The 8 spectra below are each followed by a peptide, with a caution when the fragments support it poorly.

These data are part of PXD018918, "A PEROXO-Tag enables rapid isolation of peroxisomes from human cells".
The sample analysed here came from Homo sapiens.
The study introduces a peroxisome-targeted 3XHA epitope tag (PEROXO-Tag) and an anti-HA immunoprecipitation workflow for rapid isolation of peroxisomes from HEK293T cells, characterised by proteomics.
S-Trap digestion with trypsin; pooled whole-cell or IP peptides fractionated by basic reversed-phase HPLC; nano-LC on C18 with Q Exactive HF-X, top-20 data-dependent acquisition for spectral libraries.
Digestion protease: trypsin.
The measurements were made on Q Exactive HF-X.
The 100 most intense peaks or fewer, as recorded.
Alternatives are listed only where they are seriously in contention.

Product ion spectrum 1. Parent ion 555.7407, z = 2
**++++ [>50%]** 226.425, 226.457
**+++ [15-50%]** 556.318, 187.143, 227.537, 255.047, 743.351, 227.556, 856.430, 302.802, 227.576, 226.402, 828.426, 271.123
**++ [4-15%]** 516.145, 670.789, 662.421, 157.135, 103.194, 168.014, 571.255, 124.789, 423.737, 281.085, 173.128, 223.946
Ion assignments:
| m/z | ion |
|---|---|
| 168.014 | y1 |
| 255.047 | y2 |
| 571.255 | b5 |
| 743.351 | b7 |
| 856.430 | b8 |
| 271.123 | b2-NH3 |
Rank 1: MRPGEATLSC[Methylthio]
Probability correct: 0.90
Formula: C43H75N13O15S3
Theoretical neutral mass: 1109.4668 Da
Source protein: tRNA (guanine-N(7)-)-methyltransferase non-catalytic subunit WDR4 (WDR4, P57081)
Organism: Homo sapiens
Measured neutral mass: 1109.467 Da

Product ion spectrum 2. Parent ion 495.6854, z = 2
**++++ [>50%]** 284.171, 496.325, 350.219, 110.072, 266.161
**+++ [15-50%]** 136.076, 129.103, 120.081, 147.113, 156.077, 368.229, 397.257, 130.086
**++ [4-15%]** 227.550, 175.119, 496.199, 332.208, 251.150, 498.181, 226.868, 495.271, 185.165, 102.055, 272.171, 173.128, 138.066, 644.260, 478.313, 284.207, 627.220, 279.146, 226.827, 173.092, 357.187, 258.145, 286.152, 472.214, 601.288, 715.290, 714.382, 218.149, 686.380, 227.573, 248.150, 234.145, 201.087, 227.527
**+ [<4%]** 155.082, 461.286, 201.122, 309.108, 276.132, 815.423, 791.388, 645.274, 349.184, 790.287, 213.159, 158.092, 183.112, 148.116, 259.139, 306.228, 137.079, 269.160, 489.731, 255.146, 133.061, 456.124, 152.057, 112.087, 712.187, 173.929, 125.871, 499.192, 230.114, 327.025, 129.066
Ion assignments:
| m/z | ion |
|---|---|
| 175.119 | y1 |
| 349.184 | y3 |
| 498.181 | y4 |
| 627.220 | y5 |
| 790.287 | y6 |
| 201.087 | b2 |
| 158.092 | y1-NH3 |
| 102.055 | a1 |
| 173.092 | a2 |
| 112.087 | immonium R-NH3 |
| 136.076 | immonium Y |
| 137.079 | immonium Y 13C |
Rank 1: EAYEC[Methylthio]SSR
Probability correct: 0.90
Formula: C38H59N11O16S2
Theoretical neutral mass: 989.3583 Da
Source protein: Zinc finger CCCH domain-containing protein 7B (ZC3H7B, Q9UGR2)
Organism: Homo sapiens
Measured neutral mass: 989.356 Da

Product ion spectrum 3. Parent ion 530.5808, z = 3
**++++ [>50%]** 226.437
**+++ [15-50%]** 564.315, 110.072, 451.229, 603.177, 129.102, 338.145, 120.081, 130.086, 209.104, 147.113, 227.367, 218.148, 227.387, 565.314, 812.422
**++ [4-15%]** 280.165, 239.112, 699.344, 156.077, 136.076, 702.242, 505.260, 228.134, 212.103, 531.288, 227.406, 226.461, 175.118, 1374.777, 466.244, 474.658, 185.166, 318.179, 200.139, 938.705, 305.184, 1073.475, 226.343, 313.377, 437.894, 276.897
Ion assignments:
| m/z | ion |
|---|---|
| 147.113 | y1 |
| 218.148 | y2 |
| 305.184 | y3 |
| 603.177 | y5 |
| 702.242 | y6 |
| 209.104 | b2 |
| 338.145 | b3 |
| 451.229 | b4 |
| 564.315 | b5 |
| 129.102 | y1-H2O |
| 130.086 | y1-NH3 |
| 200.139 | y2-H2O |
| 110.072 | immonium H |
| 565.314 | b5 13C |
Rank 1: AHEILPNLVC[Methylthio]C[Methylthio]SAK
Probability correct: 0.99
Formula: C66H112N18O19S4
Theoretical neutral mass: 1588.7234 Da
Source protein: T-complex protein 1 subunit theta (CCT8, P50990)
Organism: Homo sapiens
Measured neutral mass: 1588.721 Da

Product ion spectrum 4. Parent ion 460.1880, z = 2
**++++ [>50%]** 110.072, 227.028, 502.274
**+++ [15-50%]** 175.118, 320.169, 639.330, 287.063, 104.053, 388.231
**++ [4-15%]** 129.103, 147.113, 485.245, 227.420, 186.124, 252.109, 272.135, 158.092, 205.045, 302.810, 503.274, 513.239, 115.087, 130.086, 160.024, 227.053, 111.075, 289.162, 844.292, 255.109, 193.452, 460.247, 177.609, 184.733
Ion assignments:
| m/z | ion |
|---|---|
| 175.118 | y1 |
| 289.162 | y2 |
| 388.231 | y3 |
| 502.274 | y4 |
| 639.330 | y5 |
| 320.169 | y5²⁺ |
| 158.092 | y1-NH3 |
| 272.135 | y2-NH3 |
| 485.245 | y4-NH3 |
| 252.109 | int(HN) |
| 287.063 | int(C[Methylthio]H) |
| 104.053 | immonium M |
| 110.072 | immonium H |
| 111.075 | immonium H 13C |
| 503.274 | y4 13C |
Rank 1: MC[Methylthio]HNVNR
Probability correct: 0.99
Formula: C34H58N14O10S3
Theoretical neutral mass: 918.3622 Da
Source protein: GMP synthase [glutamine-hydrolyzing] (GMPS, P49915)
Organism: Homo sapiens
Measured neutral mass: 918.361 Da

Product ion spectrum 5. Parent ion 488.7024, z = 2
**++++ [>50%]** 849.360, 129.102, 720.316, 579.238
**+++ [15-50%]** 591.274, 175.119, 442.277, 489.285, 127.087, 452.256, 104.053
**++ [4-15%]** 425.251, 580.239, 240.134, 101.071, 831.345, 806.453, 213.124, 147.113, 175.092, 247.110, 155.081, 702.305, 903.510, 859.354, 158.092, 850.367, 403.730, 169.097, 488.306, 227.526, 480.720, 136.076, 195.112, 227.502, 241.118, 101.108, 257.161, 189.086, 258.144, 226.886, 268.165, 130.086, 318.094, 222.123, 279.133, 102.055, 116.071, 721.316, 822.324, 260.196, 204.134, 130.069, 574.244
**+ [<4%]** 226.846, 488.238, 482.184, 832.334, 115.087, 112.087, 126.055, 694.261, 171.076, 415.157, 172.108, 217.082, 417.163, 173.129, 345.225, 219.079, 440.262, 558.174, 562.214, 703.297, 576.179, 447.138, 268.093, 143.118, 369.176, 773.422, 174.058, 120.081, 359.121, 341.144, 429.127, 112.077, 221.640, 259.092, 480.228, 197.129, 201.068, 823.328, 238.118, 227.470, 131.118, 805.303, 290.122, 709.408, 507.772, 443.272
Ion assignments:
| m/z | ion |
|---|---|
| 175.119 | y1 |
| 482.184 | y4 |
| 579.238 | y5 |
| 290.122 | y5²⁺ |
| 694.261 | y6 |
| 822.324 | y7 |
| 155.081 | b2 |
| 158.092 | y1-NH3 |
| 562.214 | y5-NH3 |
| 805.303 | y7-NH3 |
| 127.087 | a2 |
| 101.071 | immonium Q |
| 112.087 | immonium R-NH3 |
| 580.239 | y5 13C |
| 823.328 | y7 13C |
Rank 1: GPQDPSAC[Methylthio]R
Probability correct: 0.99
Formula: C37H61N13O14S2
Theoretical neutral mass: 975.3902 Da
Source protein: Pseudouridylate synthase 1 homolog (PUS1, Q9Y606)
Organism: Homo sapiens
Measured neutral mass: 975.390 Da

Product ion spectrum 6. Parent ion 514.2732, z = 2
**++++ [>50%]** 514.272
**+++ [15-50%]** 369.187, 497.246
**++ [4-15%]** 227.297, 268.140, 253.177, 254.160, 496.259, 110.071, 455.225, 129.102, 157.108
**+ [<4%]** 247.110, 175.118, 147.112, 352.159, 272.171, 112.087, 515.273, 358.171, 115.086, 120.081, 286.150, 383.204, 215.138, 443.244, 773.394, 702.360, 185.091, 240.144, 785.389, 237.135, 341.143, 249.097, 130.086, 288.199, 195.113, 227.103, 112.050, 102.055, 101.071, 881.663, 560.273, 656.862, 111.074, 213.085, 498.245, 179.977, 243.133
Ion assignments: none made
Rank 1: no reliable match
Measured neutral mass: 1026.532 Da

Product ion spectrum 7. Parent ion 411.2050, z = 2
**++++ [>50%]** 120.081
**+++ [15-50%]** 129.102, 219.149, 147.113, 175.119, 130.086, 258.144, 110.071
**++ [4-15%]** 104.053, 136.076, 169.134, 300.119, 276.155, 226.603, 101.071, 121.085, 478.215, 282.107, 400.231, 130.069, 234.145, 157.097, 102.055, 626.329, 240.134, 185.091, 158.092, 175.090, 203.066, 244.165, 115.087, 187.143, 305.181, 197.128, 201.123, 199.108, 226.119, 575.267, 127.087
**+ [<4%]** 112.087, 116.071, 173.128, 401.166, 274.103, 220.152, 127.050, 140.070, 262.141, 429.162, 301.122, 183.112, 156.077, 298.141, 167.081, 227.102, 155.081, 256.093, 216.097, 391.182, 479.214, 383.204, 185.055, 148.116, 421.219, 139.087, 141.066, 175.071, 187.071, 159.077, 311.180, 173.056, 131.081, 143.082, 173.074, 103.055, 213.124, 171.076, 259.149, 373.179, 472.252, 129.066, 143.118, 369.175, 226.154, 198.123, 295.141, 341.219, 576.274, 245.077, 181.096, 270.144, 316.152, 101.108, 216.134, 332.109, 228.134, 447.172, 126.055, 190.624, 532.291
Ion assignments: none made
Rank 1: unassigned
Measured neutral mass: 820.395 Da

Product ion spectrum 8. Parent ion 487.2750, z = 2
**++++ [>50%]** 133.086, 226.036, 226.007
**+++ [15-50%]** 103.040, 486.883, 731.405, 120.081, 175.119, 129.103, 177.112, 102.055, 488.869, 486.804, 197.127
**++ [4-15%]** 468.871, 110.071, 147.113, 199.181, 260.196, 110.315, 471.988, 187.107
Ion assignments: none made
Rank 1: unassigned
Measured neutral mass: 972.535 Da